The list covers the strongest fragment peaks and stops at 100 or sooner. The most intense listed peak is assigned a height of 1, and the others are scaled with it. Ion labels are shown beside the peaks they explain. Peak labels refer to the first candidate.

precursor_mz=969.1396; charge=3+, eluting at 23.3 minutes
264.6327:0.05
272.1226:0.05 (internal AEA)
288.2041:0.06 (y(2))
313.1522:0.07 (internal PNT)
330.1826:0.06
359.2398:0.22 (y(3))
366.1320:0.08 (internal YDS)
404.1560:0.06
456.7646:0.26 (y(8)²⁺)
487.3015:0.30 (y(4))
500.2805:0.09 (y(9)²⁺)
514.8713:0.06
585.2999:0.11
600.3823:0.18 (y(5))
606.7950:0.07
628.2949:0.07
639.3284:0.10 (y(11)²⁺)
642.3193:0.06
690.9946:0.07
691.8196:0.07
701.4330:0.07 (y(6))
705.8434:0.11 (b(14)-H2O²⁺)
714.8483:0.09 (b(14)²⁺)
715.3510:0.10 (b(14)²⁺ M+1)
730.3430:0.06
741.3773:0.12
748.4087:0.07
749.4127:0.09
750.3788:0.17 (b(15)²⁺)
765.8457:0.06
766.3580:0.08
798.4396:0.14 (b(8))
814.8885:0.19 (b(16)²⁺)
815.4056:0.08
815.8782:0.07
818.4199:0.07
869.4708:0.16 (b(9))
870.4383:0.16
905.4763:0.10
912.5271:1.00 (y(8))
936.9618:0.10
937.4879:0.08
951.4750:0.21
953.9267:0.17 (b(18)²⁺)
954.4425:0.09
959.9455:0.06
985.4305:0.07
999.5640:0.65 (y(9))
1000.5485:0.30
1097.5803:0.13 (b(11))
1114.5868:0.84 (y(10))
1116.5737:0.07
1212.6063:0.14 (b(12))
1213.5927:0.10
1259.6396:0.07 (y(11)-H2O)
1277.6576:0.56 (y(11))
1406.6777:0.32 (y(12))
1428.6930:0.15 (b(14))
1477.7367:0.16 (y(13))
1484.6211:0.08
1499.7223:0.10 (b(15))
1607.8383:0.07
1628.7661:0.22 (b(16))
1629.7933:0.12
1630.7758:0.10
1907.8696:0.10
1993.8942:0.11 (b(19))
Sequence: VKPTATAEAVEDSEAEYDSPNTLQAIR (prob. 0.99)
Mods: none; Chemical formula: C123H197N33O48; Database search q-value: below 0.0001; Measured neutral mass: 2904.397 Da; Order not fixed by the main ion series: V1-E8, V10-E11, S13-E14, P20-N21, I26-R27

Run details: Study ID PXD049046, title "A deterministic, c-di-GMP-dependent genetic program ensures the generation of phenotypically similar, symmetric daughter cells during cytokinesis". Species of origin: Myxococcus xanthus. The study asks how the diguanylate cyclase DmxA is recruited to the cell division site in Myxococcus xanthus and how its cytokinesis-timed c-di-GMP burst yields phenotypically similar daughter cells. Proximity labelling with miniTurbo-tagged baits (DmxA, FtsK) versus an sfGFP-miniTurbo control was used in cephalexin-treated cells to find divisome partners. Sample conditions: material: cells; treatment: biotin 100 µM and cephalexin 35 µg/ml; time: 4 h; medium: 1% CTT liquid medium; extract: streptavidin enrichment of biotinylated proteins, on-bead tryptic digest. The proteins underwent trypsin digestion. Recorded with HCD fragmentation (instrument: Orbitrap Exploris 480).